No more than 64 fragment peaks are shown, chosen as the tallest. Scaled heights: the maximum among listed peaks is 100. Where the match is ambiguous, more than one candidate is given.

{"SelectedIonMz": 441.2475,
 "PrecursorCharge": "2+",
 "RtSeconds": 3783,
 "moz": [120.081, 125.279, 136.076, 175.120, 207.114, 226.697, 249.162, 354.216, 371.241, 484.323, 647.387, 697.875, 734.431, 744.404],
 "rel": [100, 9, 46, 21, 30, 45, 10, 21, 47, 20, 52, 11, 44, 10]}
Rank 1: FSYLPVR
Confidence: 0.99
Alternative assignments: none
Modified residues: none
Molecular formula: C43H64N10O10
Monoisotopic mass: 880.4807 Da
Mass error: -0.3 ppm
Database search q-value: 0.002
Organism: Homo sapiens
Precursor neutral mass: 880.480 Da
Termini: one end was not made by the enzyme
Peak identities: 175.120 -> y1, 371.241 -> y3, 484.323 -> y4, 647.387 -> y5, 734.431 -> y6, 354.216 -> y3-NH3, 207.114 -> a2, 120.081 -> immonium F, 136.076 -> immonium Y

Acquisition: The sample under study is from Homo sapiens. Experimental condition: strain: HEK293T; material: nuclear extract; extract: pull-down with biotinylated G4-containing core promoter DNA; treatment: TMPyP4; dose: 20 µM. The sample was digested using trypsin. Instrument: Orbitrap Exploris 480; fragmentation: HCD.